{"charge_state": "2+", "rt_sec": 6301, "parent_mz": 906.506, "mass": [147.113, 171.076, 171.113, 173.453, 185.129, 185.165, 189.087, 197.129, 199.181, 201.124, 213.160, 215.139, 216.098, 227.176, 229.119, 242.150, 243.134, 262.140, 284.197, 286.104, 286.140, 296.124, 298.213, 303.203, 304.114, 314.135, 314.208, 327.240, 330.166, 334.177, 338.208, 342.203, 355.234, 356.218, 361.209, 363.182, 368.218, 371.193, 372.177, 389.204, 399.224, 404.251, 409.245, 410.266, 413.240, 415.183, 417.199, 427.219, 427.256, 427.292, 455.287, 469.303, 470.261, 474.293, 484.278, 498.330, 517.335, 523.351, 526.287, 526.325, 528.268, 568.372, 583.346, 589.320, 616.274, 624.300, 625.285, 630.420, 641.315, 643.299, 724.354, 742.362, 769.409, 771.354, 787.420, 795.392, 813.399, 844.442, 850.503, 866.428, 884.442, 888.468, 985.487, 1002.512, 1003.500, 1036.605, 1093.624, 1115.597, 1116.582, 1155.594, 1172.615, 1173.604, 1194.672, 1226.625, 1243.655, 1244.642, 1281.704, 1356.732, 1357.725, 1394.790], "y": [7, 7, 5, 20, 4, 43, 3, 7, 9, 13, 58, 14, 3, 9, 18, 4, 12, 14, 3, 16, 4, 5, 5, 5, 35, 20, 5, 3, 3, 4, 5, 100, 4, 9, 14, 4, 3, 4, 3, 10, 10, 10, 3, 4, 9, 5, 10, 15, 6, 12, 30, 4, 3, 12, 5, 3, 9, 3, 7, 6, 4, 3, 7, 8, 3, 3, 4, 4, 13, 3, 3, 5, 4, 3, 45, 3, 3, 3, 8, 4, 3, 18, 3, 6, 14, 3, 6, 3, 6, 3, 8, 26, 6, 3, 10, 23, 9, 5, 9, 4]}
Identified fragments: 147.113 is y1 +K; 262.140 is y2 +D; 361.209 is y3 +V; 474.293 is y4 +I; 589.320 is y5 +D; 787.420 is y7 +PT; 888.468 is y8 +T; 1003.500 is y9 +N[Deamidated]; 1116.582 is y10 +L; 1173.604 is y11 +G; 1244.642 is y12 +A; 1357.725 is y13 +I; 213.160 is b2 +LV; 342.203 is b3 +E; 455.287 is b4 +I; 568.372 is b5 +I; 769.409 is y7-H2O; 985.487 is y9-H2O; 1155.594 is y11-H2O; 1226.625 is y12-H2O; 185.165 is a2; 314.208 is a3; 427.292 is a4; 171.113 is internal GL; 185.129 is internal IA; 199.181 is internal II-CO; 201.124 is internal VE-CO; 215.139 is internal EI-CO; 227.176 is internal II; 229.119 is internal VE; 242.150 is internal IAG; 243.134 is internal EI; 286.140 is internal GLN[Deamidated]; 296.124 is internal N[Deamidated]TP-H2O; 298.213 is internal IIA; 314.135 is internal N[Deamidated]TP; 330.166 is internal LN[Deamidated]T; 338.208 is internal EII-H2O; 355.234 is internal IIAG; 356.218 is internal EII; 415.183 is internal N[Deamidated]TPT; 427.219 is internal LN[Deamidated]TP; 427.256 is internal EIIA; 526.287 is internal PTDIV; 641.315 is internal PTDIVD
Putative peptide: LVEIIAGLN[Deamidated]TPTDIVDK (98%)
Mods: deamidation on N9
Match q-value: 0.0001
Residues the ladder does not order: L1-V2, P11-T12

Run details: The specimen is from Fusobacterium nucleatum subsp. nucleatum ATCC 23726. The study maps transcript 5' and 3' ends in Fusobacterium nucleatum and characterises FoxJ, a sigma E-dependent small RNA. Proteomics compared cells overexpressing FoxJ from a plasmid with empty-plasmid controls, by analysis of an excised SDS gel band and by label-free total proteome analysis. Proteins were digested with trypsin. The measurements used Orbitrap Fusion as the mass spectrometer and HCD for fragmentation.